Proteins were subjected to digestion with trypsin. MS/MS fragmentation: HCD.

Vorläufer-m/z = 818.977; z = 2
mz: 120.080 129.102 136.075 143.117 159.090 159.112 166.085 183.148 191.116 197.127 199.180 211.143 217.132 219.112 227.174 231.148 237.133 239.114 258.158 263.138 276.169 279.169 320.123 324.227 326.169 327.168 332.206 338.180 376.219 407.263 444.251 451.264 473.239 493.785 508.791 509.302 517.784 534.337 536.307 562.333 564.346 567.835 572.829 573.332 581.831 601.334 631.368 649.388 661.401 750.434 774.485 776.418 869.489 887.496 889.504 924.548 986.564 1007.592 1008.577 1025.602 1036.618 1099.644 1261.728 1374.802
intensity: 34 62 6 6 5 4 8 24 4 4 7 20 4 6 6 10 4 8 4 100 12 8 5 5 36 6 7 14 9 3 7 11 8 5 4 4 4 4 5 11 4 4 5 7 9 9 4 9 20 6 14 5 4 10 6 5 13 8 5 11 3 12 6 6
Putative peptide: KFPLDPLITHVLPF
Match confidence: high
Mods: none; Formula: C82H125N17O18; Matched intensity: 54%; Cleavages seen: 8 of 13; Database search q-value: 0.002; Specificity: one end was not made by the enzyme; Stretches of unproven order: K1-F2, P3-D5, P6-I8
Fragment annotation: [(263.138, "y2"), (326.169, "int. PLD"), (120.080, "imm. F"), (661.401, "int. PLITHV"), (338.180, "int. THV"), (276.169, "b2"), (1025.602, "b9"), (451.264, "int. ITHV"), (562.333, "int. PLITH"), (581.831, "b10(2+)"), (601.334, "b5"), (376.219, "y3"), (649.388, "int. PLDPLI"), (166.085, "y1"), (1007.592, "b9-H2O"), (473.239, "int. FPLD"), (573.332, "b10-H2O(2+) iso1"), (1374.802, "b12"), (1261.728, "b11"), (572.829, "b10-H2O(2+)"), (1008.577, "b9-NH3"), (536.307, "int. PLDPL"), (324.227, "int. PLI"), (924.548, "b8"), (631.368, "b11(2+)"), (258.158, "b2-H2O"), (1036.618, "y9")]